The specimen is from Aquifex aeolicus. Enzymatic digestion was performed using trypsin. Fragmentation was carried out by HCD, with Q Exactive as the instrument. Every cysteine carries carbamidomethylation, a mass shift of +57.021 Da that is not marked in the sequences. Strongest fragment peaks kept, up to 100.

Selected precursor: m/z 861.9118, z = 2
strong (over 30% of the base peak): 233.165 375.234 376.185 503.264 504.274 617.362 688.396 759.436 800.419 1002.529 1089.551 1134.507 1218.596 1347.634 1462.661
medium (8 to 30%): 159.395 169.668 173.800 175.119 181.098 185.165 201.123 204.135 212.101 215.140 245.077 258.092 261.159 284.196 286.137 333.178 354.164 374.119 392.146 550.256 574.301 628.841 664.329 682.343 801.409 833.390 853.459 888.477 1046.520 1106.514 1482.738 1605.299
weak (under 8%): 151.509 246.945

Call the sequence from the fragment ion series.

Taking the precursor at m/z 861.9118 with its charge of 2+, we get a neutral mass of 1721.809 Da.

With water plus a proton (19.018) as the starting point, the y ladder from the C-terminus reads:
y1 175.119: +156.101 = R
y3 375.234: +200.115 = a gap that could be L/I + S, or T + V
y4 504.274: +129.040 = E
y5 617.362: +113.088 = L/I
y6 688.396: +71.034 = A
y7 759.436: +71.040 = A
y8 888.477: +129.041 = E
y9 1002.529: +114.052 = N
y10 1089.551: +87.022 = S
y11 1218.596: +129.045 = E
y12 1347.634: +129.038 = E
y13 1462.661: +115.027 = D
Remaining mass between the last y ion and MH+: 260.16 = a gap that could be F + L/I

b ions in order from the N-terminus, measured from a proton (1.007):
b2 261.159: +260.152 = a gap that could be F + L/I
b3 376.185: +115.026 = D

The steps fix [260.152]DEESNEAALE[200.115]R, where a mass stands for residues that they leave open. Read L as L or I.

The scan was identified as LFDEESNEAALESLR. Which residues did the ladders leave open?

- LF: calculated 260.152, observed 260.152
- SL: calculated 200.116, observed 200.115
Its calculated mass is 1721.811 Da, and the precursor gives 1721.809.

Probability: 0.99
Annotated peaks:
| m/z | ion |
|---|---|
| 175.119 | y1 +R |
| 375.234 | y3 +SL |
| 504.274 | y4 +E |
| 617.362 | y5 +L |
| 688.396 | y6 +A |
| 759.436 | y7 +A |
| 888.477 | y8 +E |
| 1002.529 | y9 +N |
| 1089.551 | y10 +S |
| 1218.596 | y11 +E |
| 1347.634 | y12 +E |
| 1462.661 | y13 +D |
| 261.159 | b2 +LF |
| 376.185 | b3 +D |
| 233.165 | a2 |
| 201.123 | int. SL |
| 245.077 | int. DE |
| 374.119 | int. DEE |
| 392.146 | int. FDE |